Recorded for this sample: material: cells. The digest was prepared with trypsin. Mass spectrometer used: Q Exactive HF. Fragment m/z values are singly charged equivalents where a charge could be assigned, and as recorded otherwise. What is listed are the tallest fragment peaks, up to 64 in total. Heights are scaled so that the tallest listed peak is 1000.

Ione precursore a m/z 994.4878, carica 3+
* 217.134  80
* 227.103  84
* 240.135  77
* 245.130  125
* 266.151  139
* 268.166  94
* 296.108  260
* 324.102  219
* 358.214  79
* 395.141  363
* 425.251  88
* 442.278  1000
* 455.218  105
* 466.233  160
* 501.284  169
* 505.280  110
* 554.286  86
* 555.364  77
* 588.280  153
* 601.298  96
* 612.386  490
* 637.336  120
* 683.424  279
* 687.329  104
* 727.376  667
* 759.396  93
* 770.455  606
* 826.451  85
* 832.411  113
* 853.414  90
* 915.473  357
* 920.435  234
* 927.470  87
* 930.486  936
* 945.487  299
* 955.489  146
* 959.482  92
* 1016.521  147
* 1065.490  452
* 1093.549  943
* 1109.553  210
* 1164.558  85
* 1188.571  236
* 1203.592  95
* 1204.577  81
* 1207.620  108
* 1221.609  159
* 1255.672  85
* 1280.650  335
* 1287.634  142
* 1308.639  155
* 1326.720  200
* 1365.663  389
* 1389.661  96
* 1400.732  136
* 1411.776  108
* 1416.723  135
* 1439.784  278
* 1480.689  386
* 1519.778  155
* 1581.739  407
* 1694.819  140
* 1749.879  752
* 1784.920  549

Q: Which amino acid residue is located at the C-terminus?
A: That is arginine (R).

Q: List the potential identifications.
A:
  WKDGTPFIAGDVLTDGSQYC[Carbamidomethyl]SAGLPAVR [confident, 99%]

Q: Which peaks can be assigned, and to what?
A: int(PF-CO) = 217.134 | int(PF) = 245.130 | int(GLP) = 268.166 | int(YC[Carbamidomethyl]-CO) = 296.108 | int(YC[Carbamidomethyl]) = 324.102 | int(PFI) = 358.214 | y4-NH3 = 425.251 | y4 = 442.278 | y5 = 555.364 | b5 = 588.280 | int(PFIAGD) = 601.298 | y6 = 612.386 | y7 = 683.424 | y8 = 770.455 | b8-H2O = 927.470 | y9 = 930.486 | b8 = 945.487 | b9 = 1016.521 | y10 = 1093.549 | b11 = 1188.571 | y11-H2O = 1203.592 | y11-NH3 = 1204.577 | y11 = 1221.609 | b12 = 1287.634 | y12 = 1308.639 | y13 = 1365.663 | b13 = 1400.732 | y14 = 1480.689 | y15 = 1581.739 | y16 = 1694.819

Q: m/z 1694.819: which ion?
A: m/z: 1694.819 | Ion: y16 | Description: the last 16 residues (LTDGSQYCSAGLPAVR), charge 1+